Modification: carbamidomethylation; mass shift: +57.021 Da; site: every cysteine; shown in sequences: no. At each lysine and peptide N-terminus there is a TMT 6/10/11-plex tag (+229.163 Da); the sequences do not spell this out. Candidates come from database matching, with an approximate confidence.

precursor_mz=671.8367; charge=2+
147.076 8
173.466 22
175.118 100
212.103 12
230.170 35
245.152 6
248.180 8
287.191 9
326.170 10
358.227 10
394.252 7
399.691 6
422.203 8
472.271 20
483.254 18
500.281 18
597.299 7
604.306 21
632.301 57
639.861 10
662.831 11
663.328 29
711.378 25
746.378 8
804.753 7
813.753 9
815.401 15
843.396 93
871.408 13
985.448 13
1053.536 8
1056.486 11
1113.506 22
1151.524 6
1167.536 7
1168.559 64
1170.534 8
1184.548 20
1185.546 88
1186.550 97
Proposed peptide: GANCPNPLDR (99%)
Mods: only the fixed ones | Molecular formula: C52[13C]4H92N17[15N]O18S | Error: -5.5 ppm | Matched intensity: 64% | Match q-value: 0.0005 | From protein: NAD-dependent epimerase/dehydratase domain-containing protein (CTHT_0024870, G0S5N2) | Location: 116-125 | Species: Chaetomium thermophilum | Neutral mass: 1341.659 Da | Residues the ladder does not order: P5-N6, P7-L8
Ion assignments: 175.118 (y1) | 843.396 (b6) | 1168.559 (b9) | 632.301 (b4) | 230.170 (cleaved tag) | 663.328 (prec-NH3++) | 711.378 (y6) | 604.306 (a4) | 472.271 (b3) | 483.254 (y4-NH3) | 500.281 (y4) | 815.401 (a6) | 985.448 (y8) | 871.408 (y7) | 212.103 (int(PN)) | 1056.486 (y9) | 662.831 (prec-H2O++) | 358.227 (b2) | 326.170 (int(PLD)) | 287.191 (b1) | 1053.536 (b8) | 597.299 (y5-NH3) | 1151.524 (b9-NH3)

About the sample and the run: The sample was sourced from Thermochaetoides thermophila. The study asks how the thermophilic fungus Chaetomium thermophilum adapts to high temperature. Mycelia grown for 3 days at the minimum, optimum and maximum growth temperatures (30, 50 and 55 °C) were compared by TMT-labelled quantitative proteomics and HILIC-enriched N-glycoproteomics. For digestion, trypsin was used. The measurements used Q Exactive Plus as the mass spectrometer and HCD for fragmentation.